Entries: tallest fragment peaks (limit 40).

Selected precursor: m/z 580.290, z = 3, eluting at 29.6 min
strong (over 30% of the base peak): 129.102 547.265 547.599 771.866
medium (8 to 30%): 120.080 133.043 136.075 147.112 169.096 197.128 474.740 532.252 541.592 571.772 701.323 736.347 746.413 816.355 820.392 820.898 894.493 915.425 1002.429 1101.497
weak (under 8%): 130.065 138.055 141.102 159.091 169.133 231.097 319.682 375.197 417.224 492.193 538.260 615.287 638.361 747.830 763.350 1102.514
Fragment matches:
| m/z | ion |
|---|---|
| 147.11 | y1 +K |
| 375.20 | y3 +NN |
| 538.26 | y4 +Y |
| 701.32 | y5 +Y |
| 816.36 | y6 +D |
| 1002.43 | y7 +W |
| 1101.50 | y8 +V |
| 736.35 | y11^2 +NQK |
| 771.87 | y12^2 +A |
| 820.39 | y13^2 +P |
| 547.27 | y13^3 |
| 197.13 | b2 +VP |
| 638.36 | b6 |
| 319.68 | b6^2 |
| 129.10 | y1-H2O |
| 763.35 | y12-NH3^2 |
| 169.13 | a2 |
| 136.08 | imm. Y |
| 159.09 | imm. W |
| 547.60 | y13^3+i |
| 820.90 | y13^2+i |
Likeliest peptide: VPANQKVWDYYNNK
Chance of being right: 0.99
Monoisotopic mass: 1737.8475 Da | Share of listed intensity explained: 73% | Backbone bonds with an ion: 10 of 13 | Neutral mass: 1737.848 Da

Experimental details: Bottom-up proteomic characterization of crude venom from the Amazonian scorpion Tityus metuendus, part of a comparison of venoms from three Amazonian scorpion species with Tityus serrulatus as reference. This dataset holds a single run of T. metuendus venom digested with the multi-enzymatic limited digestion (MELD) protocol. Experimental condition: organism: Tityus metuendus; material: crude soluble venom; extract: multi-enzymatic limited digestion (trypsin, Glu-C, chymotrypsin); method: nanoLC-MS/MS, Q Exactive Plus, positive mode, DDA Top12. Peptide fragmentation: HCD.